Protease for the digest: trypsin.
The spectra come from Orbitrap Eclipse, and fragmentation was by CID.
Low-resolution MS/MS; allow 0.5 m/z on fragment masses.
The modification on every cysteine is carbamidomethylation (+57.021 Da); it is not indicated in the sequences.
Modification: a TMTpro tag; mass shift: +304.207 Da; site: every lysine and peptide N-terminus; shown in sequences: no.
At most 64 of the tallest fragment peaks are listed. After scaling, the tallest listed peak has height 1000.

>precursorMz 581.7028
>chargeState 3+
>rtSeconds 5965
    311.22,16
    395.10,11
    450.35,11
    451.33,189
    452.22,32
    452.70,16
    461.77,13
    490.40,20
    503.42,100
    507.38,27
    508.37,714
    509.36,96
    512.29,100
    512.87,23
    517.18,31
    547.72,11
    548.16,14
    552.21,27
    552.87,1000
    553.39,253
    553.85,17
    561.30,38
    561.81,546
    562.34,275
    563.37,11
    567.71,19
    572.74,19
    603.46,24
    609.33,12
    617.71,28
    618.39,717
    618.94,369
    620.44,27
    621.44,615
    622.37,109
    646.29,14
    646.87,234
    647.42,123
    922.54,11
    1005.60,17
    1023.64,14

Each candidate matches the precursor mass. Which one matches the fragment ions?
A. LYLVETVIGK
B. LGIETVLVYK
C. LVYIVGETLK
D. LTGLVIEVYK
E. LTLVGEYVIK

The answer is A, LYLVETVIGK.

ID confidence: 99%
Fragment annotation:
y1+	451.33
y1+ isotope	452.22
y2-H2O+	490.40
b6-H2O++	503.42
y2+	508.37
y2+ isotope	509.36
b6++	512.29
b7-H2O++	552.87
a2+	553.39
b7++	561.81
y3-H2O+	603.46
b8++	618.39
y3+	621.44
y3+ isotope	622.37
b9++	646.87
b5+	922.54
b6+	1023.64